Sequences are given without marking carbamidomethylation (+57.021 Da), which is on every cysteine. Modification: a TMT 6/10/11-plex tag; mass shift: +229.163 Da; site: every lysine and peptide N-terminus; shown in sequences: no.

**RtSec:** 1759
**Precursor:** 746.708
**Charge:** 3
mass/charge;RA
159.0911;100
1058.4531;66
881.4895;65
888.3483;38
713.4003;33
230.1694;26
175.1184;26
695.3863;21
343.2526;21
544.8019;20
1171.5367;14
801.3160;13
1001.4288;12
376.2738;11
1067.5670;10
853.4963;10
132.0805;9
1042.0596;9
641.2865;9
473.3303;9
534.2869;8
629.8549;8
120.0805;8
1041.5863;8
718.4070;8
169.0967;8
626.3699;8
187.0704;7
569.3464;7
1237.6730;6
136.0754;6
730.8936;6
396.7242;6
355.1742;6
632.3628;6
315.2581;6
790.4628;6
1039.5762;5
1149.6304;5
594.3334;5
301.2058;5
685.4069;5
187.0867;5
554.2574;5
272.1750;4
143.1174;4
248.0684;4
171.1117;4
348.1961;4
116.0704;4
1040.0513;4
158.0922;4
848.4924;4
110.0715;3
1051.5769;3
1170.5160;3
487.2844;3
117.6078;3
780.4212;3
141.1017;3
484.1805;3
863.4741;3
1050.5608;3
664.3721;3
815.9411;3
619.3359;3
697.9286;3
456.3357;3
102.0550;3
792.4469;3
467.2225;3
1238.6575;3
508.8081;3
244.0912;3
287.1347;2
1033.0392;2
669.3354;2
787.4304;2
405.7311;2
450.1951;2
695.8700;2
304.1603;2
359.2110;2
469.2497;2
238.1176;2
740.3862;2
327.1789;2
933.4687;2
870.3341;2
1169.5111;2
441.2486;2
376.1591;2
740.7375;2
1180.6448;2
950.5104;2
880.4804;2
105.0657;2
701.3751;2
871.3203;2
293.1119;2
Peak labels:
* 175.1184 = y1
* 304.1603 = y2
* 467.2225 = y3
* 554.2574 = y4
* 641.2865 = y5
* 801.3160 = y6
* 888.3483 = y7
* 1001.4288 = y8
* 1058.4531 = y9
* 1171.5367 = y10
* 343.2526 = b1
* 569.3464 = b3
* 626.3699 = b4
* 713.4003 = b5
* 881.4895 = b7
* 1067.5670 = b8
* 1180.6448 = b9
* 1237.6730 = b10
* 158.0922 = y1-NH3
* 287.1347 = y2-NH3
* 450.1951 = y3-NH3
* 870.3341 = y7-H2O
* 871.3203 = y7-NH3
* 695.3863 = b5-H2O
* 792.4469 = b6-H2O
* 863.4741 = b7-H2O
* 315.2581 = a1
* 685.4069 = a5
* 853.4963 = a7
* 1039.5762 = a8
* 141.1017 = int. PA-CO
* 143.1174 = int. LG-CO
* 169.0967 = int. PA
* 171.1117 = int. LG
* 187.0704 = int. EG
* 248.0684 = int. SC
* 293.1119 = int. YE
* 355.1742 = int. PAW
* 102.0550 = imm E
* 136.0754 = imm Y
* 159.0911 = imm W
* 230.1694 = whole tag
Shortlist:
1. LPEGSPAWLGISCSSYER (0.99)
Modifications: only the fixed ones
Calculated monoisotopic mass: 2237.0990 Da
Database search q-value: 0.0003
Stretches of unproven order: P2-E3, P6-A7

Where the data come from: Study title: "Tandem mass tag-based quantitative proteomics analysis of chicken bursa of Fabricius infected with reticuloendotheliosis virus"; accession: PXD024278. The origin of the sample is Gallus gallus. The study examines how reticuloendotheliosis virus infection changes the proteome of the chicken bursa of Fabricius over time. Uninfected control chickens were compared with chickens 7, 14, 21 and 28 days after intraperitoneal infection, three chickens per group, using TMT labelling with all groups pooled in each multiplexed set. Recorded for this sample: strain: specific-pathogen-free chicken; material: bursa of Fabricius; fraction: 5. enzyme=trypsin. Spectra were recorded on Q Exactive Plus using HCD fragmentation.